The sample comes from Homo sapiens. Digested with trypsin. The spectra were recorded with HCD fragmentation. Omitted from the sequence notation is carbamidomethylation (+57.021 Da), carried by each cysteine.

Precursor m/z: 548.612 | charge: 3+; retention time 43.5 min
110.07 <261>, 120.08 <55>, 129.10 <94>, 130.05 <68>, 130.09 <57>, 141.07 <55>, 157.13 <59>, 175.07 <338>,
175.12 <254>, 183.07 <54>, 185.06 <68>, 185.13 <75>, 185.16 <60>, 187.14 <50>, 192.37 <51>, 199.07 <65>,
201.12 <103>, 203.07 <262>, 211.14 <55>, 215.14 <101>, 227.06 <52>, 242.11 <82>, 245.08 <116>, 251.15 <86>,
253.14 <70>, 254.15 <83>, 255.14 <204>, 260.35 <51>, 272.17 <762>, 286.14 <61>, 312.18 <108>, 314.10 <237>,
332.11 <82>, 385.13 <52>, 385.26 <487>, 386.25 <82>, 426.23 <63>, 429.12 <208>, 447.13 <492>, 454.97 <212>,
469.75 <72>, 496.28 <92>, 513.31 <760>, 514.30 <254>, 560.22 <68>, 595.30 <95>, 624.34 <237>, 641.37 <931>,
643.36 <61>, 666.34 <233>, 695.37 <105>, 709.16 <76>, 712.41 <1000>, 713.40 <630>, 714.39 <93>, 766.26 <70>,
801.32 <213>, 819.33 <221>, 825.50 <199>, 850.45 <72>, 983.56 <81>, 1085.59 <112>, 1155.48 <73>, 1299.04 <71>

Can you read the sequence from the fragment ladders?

For precursor m/z 548.612 and charge 3+: neutral mass 1642.814 Da.

y-ion ladder, read starting at the C-terminus, from H2O plus a proton (19.018):
y1 175.12: +156.10 = R
y2 272.17: +97.05 = P
y3 385.26: +113.09 = L/I
y4 513.31: +128.05 = Q
y5 641.37: +128.06 = Q
y6 712.41: +71.04 = A
y7 825.50: +113.09 = L/I
y9 983.56: +158.06 = maybe A + S, or G + T; order not shown
Mass difference, last y ion to MH+: 660.26 = unidentified residues

b ions read from the N-terminal end; the starting point is a proton (1.007):
b2 203.07: +202.06 = maybe A + M, or D + S; order not shown
b3 332.11: +129.04 = E
b4 447.13: +115.02 = D
b5 560.22: +113.09 = L/I
b 819.33: +259.11 = maybe C(+57.02) + V, or M + Q; order not shown

From b 560.22, y 983.56 and the neutral mass: 101.05 = T

Result: [gap 202.06]EDLT[gap 158.06]LAQQLPR, incomplete where a mass is shown. L stands for leucine or isoleucine, which have the same mass.

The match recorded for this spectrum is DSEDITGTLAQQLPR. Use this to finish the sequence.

202.06 Da is DS, whose residues add up to 202.059.
158.06 Da is GT, whose residues add up to 158.069.
Its calculated mass is 1642.816 Da, and the precursor gives 1642.814.

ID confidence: 99%
Fragment annotation:
157.13	LA-CO internal
175.07	a2
175.12	y1
185.06	b2-H2O
185.13	LA internal
187.14	IT-CO internal
203.07	b2
211.14	LP internal
215.14	IT internal
227.06	ED-H2O internal
245.08	ED internal
255.14	y2-NH3
272.17	y2
314.10	b3-H2O
332.11	b3
385.26	y3
429.12	b4-H2O
447.13	b4
496.28	y4-NH3
513.31	y4
560.22	b5
624.34	y5-NH3
641.37	y5
695.37	y6-NH3
712.41	y6
801.32	b8-H2O
819.33	b8
825.50	y7
983.56	y9